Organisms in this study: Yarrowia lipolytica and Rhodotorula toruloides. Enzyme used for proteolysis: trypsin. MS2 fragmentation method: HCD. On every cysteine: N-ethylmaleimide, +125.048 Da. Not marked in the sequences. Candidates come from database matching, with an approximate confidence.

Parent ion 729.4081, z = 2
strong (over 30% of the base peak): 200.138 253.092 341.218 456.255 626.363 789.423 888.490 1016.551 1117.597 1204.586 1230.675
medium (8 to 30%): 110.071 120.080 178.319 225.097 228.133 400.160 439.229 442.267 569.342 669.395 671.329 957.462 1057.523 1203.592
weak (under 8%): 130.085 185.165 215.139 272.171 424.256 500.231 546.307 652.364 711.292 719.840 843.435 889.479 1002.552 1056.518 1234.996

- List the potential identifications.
  NLLTQVYGLPPSR (confidence 99%)

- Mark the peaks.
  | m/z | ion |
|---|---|
| 456.255 | y4 |
| 569.342 | y5 |
| 626.363 | y6 |
| 789.423 | y7 |
| 888.490 | y8 |
| 1016.551 | y9 |
| 1117.597 | y10 |
| 1230.675 | y11 |
| 228.133 | b2 |
| 341.218 | b3 |
| 442.267 | b4 |
| 669.395 | b6 |
| 889.479 | b8 |
| 1002.552 | b9 |
| 439.229 | y4-NH3 |
| 424.256 | b4-H2O |
| 652.364 | b6-NH3 |
| 200.138 | a2 |
| 215.139 | internal-LT |